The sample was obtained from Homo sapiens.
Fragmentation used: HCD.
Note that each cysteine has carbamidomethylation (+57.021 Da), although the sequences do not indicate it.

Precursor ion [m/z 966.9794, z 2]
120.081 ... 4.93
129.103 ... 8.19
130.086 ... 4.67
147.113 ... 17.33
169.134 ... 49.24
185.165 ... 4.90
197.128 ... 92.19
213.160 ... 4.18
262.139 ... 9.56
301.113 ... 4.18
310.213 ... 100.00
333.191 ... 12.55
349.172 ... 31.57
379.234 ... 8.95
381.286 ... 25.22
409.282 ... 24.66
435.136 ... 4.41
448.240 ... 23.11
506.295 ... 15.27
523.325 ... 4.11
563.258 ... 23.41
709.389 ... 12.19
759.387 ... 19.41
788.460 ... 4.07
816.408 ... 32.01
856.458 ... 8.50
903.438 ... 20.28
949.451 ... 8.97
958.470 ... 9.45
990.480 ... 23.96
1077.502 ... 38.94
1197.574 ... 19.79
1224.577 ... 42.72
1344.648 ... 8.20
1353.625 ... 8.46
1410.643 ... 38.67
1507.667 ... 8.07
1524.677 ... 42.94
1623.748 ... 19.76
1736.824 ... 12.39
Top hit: PVLVNGEFSSSGPVN[+0.9840]VSDK
Confidence: 0.99
Alternative assignments: n/a
Modified residues: deamidation on N15; Chemical formula: C84H133N21O31; Calculated monoisotopic mass: 1931.9476 Da; Bonds covered: 15 of 18; Protein match: C4b-binding protein beta chain (C4BPB, P20851); Protein positions: 84-102; Observed mass: 1931.944 Da; Order not shown by the fragments: P1-V2, P13-N15
Peak labels: {"120.081": "immonium F", "129.103": "y1-H2O", "130.086": "y1-NH3", "147.113": "y1", "169.134": "a2", "185.165": "int VL-CO", "197.128": "b2", "213.160": "int VL", "262.139": "y2", "301.113": "int NGE", "310.213": "b3", "349.172": "y3", "381.286": "a4", "409.282": "b4", "448.240": "y4", "506.295": "b5-NH3", "523.325": "b5", "709.389": "b7", "759.387": "y7", "816.408": "y8", "856.458": "b8", "903.438": "y9", "958.470": "p-NH3^2", "990.480": "y10", "1077.502": "y11", "1224.577": "y12", "1353.625": "y13", "1410.643": "y14", "1507.667": "y15-NH3", "1524.677": "y15", "1623.748": "y16", "1736.824": "y17"}